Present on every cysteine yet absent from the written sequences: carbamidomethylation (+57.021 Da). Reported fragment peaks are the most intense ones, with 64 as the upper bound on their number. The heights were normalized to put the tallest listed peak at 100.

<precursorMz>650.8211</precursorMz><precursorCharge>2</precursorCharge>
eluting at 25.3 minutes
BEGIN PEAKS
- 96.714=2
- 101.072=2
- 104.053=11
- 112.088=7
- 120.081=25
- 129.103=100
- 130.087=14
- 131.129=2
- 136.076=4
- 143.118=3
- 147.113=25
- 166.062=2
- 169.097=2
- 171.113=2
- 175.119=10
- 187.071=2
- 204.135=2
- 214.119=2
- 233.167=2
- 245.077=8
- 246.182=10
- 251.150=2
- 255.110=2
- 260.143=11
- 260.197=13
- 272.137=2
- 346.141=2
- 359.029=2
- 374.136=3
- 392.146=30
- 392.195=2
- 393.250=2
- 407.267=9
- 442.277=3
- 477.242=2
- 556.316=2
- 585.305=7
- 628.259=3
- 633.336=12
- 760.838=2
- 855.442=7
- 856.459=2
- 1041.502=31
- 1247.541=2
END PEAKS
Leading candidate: MKGEGNGAYFVK [0.99]
Chemical formula: C58H89N15O17S | Error: -0.4 ppm | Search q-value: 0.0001 | From protein: Glutamate dehydrogenase (Pden_3872, A1B8U4) | Residues: 298-309 | Organism: Paracoccus denitrificans | Residues the ladder does not order: G3-E4, G5-A8
Peaks accounted for:
BEGIN PEAKS
- 96.714=2 [none]
- 101.072=2 [none]
- 104.053=11 [M immonium]
- 112.088=7 [none]
- 120.081=25 [F immonium]
- 129.103=100 [y1-H2O]
- 130.087=14 [y1-NH3]
- 131.129=2 [none]
- 136.076=4 [Y immonium]
- 143.118=3 [none]
- 147.113=25 [y1]
- 166.062=2 [none]
- 169.097=2 [none]
- 171.113=2 [none]
- 175.119=10 [none]
- 187.071=2 [none]
- 204.135=2 [none]
- 214.119=2 [none]
- 233.167=2 [none]
- 245.077=8 [none]
- 246.182=10 [y2]
- 251.150=2 [none]
- 255.110=2 [none]
- 260.143=11 [b2]
- 260.197=13 [none]
- 272.137=2 [none]
- 346.141=2 [none]
- 359.029=2 [none]
- 374.136=3 [none]
- 392.146=30 [none]
- 392.195=2 [none]
- 393.250=2 [y3]
- 407.267=9 [none]
- 442.277=3 [none]
- 477.242=2 [none]
- 556.316=2 [y4]
- 585.305=7 [y11++]
- 628.259=3 [none]
- 633.336=12 [none]
- 760.838=2 [none]
- 855.442=7 [y8]
- 856.459=2 [none]
- 1041.502=31 [y10]
- 1247.541=2 [none]
END PEAKS

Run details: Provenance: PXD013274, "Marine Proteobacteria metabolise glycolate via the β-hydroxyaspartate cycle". Sample from Paracoccus denitrificans PD1222. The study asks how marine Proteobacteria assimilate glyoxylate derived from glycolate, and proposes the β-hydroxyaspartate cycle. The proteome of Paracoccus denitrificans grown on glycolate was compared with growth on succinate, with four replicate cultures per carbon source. The sample: strain: PD1222; material: cells; time: mid-exponential phase; extract: SDS lysate, tryptic peptides (SP3). enzyme=trypsin. MS used: Q Exactive.